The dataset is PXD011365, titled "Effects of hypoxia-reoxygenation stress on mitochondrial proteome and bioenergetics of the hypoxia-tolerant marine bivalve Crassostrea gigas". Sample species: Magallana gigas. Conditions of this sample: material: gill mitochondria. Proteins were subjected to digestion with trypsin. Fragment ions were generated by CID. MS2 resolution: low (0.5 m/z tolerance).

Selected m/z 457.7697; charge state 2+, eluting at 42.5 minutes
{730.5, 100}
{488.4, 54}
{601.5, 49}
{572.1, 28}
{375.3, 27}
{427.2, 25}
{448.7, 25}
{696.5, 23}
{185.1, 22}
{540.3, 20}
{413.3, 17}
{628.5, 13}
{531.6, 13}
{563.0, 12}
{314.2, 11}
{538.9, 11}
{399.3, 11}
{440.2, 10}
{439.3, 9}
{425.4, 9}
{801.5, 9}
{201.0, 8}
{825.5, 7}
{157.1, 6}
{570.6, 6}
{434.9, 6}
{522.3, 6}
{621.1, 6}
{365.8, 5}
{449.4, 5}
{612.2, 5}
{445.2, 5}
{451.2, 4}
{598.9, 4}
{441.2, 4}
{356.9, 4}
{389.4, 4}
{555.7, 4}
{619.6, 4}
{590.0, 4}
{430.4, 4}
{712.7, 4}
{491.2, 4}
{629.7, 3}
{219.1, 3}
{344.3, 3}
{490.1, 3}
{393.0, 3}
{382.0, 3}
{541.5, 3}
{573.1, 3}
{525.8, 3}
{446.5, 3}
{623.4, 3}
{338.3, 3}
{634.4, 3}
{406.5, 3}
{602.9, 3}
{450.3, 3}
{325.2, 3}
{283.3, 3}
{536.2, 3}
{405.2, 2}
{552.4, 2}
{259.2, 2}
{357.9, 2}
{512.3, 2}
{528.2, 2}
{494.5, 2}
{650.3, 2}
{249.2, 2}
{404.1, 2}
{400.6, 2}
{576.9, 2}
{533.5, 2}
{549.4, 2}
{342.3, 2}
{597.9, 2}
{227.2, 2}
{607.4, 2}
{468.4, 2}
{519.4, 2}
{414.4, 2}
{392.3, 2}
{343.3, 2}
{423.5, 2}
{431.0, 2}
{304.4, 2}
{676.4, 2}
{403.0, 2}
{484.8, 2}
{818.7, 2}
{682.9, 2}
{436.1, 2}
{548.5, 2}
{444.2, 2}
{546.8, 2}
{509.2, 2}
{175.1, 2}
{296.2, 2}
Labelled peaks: 219.1 y2 +EA | 375.3 y3 +R | 488.4 y4 +L | 601.5 y5 +I | 730.5 y6 +E | 801.5 y7 +A | 185.1 b2 +LA | 314.2 b3 +E | 427.2 b4 +I | 540.3 b5 +L | 696.5 b6 +R | 825.5 b7 +E | 413.3 b7++ | 201.0 y2-H2O | 157.1 a2 | 399.3 a4 | 448.7 parent-H2O++ | 541.5 b5 M+1
Candidate: LAEILREA
Posterior probability: 99%
Mods: none; Chemical formula: C40H71N11O13; Calculated monoisotopic mass: 913.5233 Da